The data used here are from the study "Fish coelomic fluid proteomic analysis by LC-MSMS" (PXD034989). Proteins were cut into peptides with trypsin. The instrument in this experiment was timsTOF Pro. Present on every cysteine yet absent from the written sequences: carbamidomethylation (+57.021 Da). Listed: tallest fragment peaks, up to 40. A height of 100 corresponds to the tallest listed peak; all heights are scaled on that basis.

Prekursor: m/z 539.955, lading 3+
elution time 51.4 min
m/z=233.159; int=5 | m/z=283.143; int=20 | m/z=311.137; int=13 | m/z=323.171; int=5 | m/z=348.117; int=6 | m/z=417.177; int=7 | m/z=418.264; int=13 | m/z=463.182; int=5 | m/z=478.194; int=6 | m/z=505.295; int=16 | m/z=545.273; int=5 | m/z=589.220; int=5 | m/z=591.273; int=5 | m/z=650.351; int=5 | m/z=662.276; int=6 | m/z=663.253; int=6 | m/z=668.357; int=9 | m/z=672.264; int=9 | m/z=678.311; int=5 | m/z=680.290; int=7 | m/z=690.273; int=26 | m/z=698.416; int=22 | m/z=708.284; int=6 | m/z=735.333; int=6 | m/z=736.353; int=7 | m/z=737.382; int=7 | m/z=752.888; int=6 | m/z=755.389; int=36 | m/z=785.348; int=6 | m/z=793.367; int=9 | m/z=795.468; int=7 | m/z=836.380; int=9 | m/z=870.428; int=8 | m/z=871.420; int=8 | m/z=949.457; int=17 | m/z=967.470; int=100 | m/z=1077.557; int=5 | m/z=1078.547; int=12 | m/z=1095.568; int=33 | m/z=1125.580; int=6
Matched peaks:
- y4, 418.264
- y5 +S, 505.295
- y6 +Y, 668.357
- y7 +S, 755.389
- y8 +D, 870.428
- y9 +P, 967.470
- y10 +K, 1095.568
- y13 2+ +FYV, 752.888
- y6-H2O, 650.351
- y7-H2O, 737.382
- y9-H2O, 949.457
- y10-H2O, 1077.557
- y10-NH3, 1078.547
- internal FY-CO, 283.143
- internal FY, 311.137
- internal PDSY, 463.182
Assignment: LFYVKPDSYSGTLK
Reliability: 99%
Molecular formula: C77H116N16O22
Theoretical neutral mass: 1616.8450 Da
Bonds covered: 8 of 13
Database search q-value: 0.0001
Residues whose order the peaks leave open: F2-V4, G11-K14